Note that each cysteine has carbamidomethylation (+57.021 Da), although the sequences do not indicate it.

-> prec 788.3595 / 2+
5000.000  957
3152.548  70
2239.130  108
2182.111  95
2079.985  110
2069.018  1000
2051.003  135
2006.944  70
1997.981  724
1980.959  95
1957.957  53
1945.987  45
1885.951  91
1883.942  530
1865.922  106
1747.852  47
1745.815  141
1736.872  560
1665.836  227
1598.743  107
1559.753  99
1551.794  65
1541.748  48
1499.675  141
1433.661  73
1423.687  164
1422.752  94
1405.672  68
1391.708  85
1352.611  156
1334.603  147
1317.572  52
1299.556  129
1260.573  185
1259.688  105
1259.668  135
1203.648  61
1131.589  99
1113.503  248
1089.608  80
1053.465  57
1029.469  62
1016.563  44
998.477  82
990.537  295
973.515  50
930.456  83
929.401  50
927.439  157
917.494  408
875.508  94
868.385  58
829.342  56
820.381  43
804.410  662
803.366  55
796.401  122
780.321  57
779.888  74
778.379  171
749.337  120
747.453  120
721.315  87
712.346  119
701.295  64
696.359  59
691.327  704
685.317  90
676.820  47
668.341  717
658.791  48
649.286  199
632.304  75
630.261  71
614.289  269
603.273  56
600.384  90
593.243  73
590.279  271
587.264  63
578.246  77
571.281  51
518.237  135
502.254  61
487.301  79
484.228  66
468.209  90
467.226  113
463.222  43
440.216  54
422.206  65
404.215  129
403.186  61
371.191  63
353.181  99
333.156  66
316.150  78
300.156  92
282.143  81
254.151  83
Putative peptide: SDIFDAMQPFNYK
Estimated probability: 90%
Lower-ranked matches: none close
Molecular formula: C72H102N16O22S
Theoretical neutral mass: 1574.7075 Da
Bond coverage: 7 of 12
Order not fixed by the main ion series: S1-I3, F10-K13
Labelled peaks: y_5 at 668.341, y_9 at 1113.503, b_6 at 649.286, y_10 at 1260.573, y_7 at 927.439, y_6 at 796.401, y_8 at 998.477, b_3 at 316.150, b_5 at 578.246, b_7 at 780.321, y_4 at 571.281, b_4 at 463.222
Probable co-eluting peptide: SSDIVIFLGGIDQSVESEGHDR (3+, m/z 787.38): b_4 at 403.186, y_4 at 484.228, b_5 at 502.254, y_7 at 829.342, y_15 at 1598.743, y_16 at 1745.815, y_18 at 1957.957

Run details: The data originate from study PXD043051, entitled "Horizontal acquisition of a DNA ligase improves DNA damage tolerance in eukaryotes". The sample was obtained from Adineta vaga. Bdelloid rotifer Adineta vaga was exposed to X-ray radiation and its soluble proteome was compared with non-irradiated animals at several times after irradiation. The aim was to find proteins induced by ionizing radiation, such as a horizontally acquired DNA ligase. Recorded for this sample: material: whole animal soluble protein extract. Peptides were produced with trypsin as the protease. Spectrometer: timsTOF Pro.